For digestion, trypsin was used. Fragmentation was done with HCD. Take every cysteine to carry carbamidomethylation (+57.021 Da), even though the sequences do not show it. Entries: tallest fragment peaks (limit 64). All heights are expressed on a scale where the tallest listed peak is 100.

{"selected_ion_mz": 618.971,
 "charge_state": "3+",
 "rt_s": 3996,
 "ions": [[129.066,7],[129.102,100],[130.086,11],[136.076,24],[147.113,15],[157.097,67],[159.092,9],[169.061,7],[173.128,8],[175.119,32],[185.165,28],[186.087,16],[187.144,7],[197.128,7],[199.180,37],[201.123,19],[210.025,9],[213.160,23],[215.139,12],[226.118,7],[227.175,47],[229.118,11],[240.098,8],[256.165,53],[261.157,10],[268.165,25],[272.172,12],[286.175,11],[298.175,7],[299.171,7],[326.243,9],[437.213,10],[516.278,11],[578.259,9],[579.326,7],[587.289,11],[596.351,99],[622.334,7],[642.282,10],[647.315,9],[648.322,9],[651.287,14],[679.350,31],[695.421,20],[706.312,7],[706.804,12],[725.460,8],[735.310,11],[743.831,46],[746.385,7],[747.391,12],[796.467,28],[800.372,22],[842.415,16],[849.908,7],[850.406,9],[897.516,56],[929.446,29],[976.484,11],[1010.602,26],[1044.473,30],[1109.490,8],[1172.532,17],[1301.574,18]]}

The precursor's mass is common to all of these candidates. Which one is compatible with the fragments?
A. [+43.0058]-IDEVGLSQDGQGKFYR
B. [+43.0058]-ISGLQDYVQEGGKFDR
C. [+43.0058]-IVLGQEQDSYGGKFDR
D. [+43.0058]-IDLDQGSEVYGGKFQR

Best fit: C
The b and y ions that match come to 3 for A, 6 for B, 15 for C and 3 for D.

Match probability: 99%
Ion assignments: 129.102 = a1+ | 136.076 = imm. Y | 157.097 = b1+ | 175.119 = y1+ | 185.165 = internal-VL-CO | 186.087 = internal-GQ | 213.160 = internal-VL | 256.165 = b2+ | 299.171 = internal-LGQ | 437.213 = y3+ | 578.259 = y10-NH3++ | 622.334 = y5+ | 642.282 = y11-H2O++ | 651.287 = y11++ | 679.350 = y6+ | 706.312 = y12-H2O++ | 706.804 = y12-NH3++ | 735.310 = y13-NH3++ | 743.831 = y13++ | 800.372 = y14++ | 842.415 = y7+ | 849.908 = y15++ | 850.406 = y15++ 13C | 929.446 = y8+ | 1044.473 = y9+ | 1172.532 = y10+ | 1301.574 = y11+